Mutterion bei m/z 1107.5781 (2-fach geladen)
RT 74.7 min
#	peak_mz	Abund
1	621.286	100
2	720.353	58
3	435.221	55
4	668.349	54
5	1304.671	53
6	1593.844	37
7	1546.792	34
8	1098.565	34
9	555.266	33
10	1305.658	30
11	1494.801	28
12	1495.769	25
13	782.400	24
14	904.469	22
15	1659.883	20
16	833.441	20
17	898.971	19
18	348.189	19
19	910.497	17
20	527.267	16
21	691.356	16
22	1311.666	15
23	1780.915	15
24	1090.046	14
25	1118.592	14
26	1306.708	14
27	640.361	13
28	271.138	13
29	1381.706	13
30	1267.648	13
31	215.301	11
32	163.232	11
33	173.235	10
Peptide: GVNFHLNKGETLAIVGESGSGK
Estimated probability: 0.99
Modifications: none | Elemental formula: C96H156N28O32 | Monoisotopic mass: 2213.1440 Da | Mass error: -1.1 ppm | Share of listed intensity explained: 80% | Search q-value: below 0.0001 | Organism: Bacillus atrophaeus | Measured neutral mass: 2213.142 Da
What each peak is: 348.189: y4, 435.221: y5, 621.286: y7, 720.353: y8, 833.441: y9, 904.469: y10, 1118.592: y12, 1304.671: y14, 1546.792: y16, 1659.883: y17, 898.971: y18^2+, 271.138: b3, 555.266: b5, 668.349: b6, 782.400: b7, 910.497: b8, 1381.706: b13, 691.356: b13^2+, 1494.801: b14, 1593.844: b15, 527.267: a5, 1098.565: precursor-H2O^2+

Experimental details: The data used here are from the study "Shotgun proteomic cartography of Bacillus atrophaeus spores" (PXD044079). In terms of species, the sample is from Bacillus atrophaeus ATCC 9372. Sample details: strain: ATCC 9372; material: spores; extract: SDS-PAGE single band, trypsin digest. For digestion, trypsin was used. Measured on Q Exactive HF.